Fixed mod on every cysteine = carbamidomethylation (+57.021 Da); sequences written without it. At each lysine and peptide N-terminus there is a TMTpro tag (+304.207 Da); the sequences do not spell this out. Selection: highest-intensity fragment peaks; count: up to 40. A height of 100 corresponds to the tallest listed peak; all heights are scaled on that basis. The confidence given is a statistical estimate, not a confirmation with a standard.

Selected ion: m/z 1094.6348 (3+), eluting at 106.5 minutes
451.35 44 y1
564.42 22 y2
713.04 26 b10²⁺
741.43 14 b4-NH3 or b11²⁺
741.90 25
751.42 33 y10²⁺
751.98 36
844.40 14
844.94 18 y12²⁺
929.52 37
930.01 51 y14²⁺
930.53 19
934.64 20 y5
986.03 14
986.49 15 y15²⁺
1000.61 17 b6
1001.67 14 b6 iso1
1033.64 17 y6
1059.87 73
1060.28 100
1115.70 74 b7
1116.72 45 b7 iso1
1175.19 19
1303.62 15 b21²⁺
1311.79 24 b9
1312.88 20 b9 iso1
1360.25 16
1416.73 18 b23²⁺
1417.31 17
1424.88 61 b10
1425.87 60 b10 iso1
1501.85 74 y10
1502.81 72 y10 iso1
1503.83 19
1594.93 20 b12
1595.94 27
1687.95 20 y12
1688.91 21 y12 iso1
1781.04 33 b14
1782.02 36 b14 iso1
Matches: {"LVQIELDPVIGLGEPDQQVQELLK": "good"}
Formula: C136[13C]14H251N31[15N]4O45
Calculated monoisotopic mass: 3280.8779 Da
Mass error: +1.4 ppm
Matched intensity: 68%
Backbone bonds with an ion: 11 of 23
Observed mass: 3280.883 Da

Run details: The sample was prepared from Streptomyces formicae. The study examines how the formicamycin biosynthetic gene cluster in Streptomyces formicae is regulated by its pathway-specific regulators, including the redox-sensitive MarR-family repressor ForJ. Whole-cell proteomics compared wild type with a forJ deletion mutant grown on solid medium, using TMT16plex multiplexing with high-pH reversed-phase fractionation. Conditions of this sample: material: whole-cell biomass; medium: SFM agar; time: 5 days growth. Peptides were produced with trypsin as the protease. Note that the data were acquired on Orbitrap Eclipse with CID fragmentation. Fragment tolerance: 0.5 m/z.